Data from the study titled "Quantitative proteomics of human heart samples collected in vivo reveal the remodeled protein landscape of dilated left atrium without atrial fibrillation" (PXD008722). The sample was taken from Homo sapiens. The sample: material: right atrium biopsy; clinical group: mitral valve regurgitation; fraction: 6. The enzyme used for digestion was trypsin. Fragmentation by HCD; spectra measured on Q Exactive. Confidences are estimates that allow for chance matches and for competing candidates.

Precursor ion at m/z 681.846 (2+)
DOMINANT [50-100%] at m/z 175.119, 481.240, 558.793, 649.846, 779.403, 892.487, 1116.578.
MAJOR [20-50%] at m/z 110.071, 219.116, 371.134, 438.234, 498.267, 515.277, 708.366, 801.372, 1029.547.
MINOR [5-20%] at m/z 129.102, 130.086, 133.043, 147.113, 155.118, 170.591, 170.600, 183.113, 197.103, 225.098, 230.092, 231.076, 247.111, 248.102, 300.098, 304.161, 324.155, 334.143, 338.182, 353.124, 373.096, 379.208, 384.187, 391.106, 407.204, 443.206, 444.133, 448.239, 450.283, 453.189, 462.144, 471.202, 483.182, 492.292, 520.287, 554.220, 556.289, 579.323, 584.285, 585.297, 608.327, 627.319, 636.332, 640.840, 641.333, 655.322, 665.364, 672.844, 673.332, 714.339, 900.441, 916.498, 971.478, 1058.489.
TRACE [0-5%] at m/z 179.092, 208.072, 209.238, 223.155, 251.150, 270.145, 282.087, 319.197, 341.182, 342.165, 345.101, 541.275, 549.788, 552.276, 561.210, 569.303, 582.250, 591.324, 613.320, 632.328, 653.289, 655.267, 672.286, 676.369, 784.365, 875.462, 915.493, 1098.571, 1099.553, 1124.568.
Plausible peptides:
1. M[Oxidation]VSHLAEEFKR: 99%
Chemical formula: C59H95N17O18S
Theoretical neutral mass: 1361.6762 Da
Matched intensity: 57%
Backbone bonds with an ion: 9 of 10
Stretches of unproven order: F9-K10
Annotated peaks: Imm-H = 110.071, y1 = 175.119, b2-CH4SO = 183.113, internal SH-CO = 197.103, a2 = 219.116, internal HL-CO = 223.155, internal SH = 225.098, b2 = 247.111, internal HL = 251.150, b3-CH4SO = 270.145, b3 = 334.143, internal SHL = 338.182, b4-CH4SO = 407.204, y7-NH3++ = 438.234, a4 = 443.206, y3 = 450.283, b4-H2O = 453.189, b4 = 471.202, y8++ = 515.277, b5-CH4SO = 520.287, y9-H2O++ = 549.788, a5 = 556.289, y9++ = 558.793, y4 = 579.323, b5 = 584.285, b6-CH4SO = 591.324, y10++ = 608.327, precursor-CH4SO++ = 649.846, b6 = 655.322, precursor-H2O++ = 672.844, precursor-NH3++ = 673.332, y5 = 708.366, y6 = 779.403, b7 = 784.365, y7-NH3 = 875.462, y7 = 892.487, y8 = 1029.547, y9-H2O = 1098.571, y9-NH3 = 1099.553, y9 = 1116.578, b10-CH4SO = 1124.568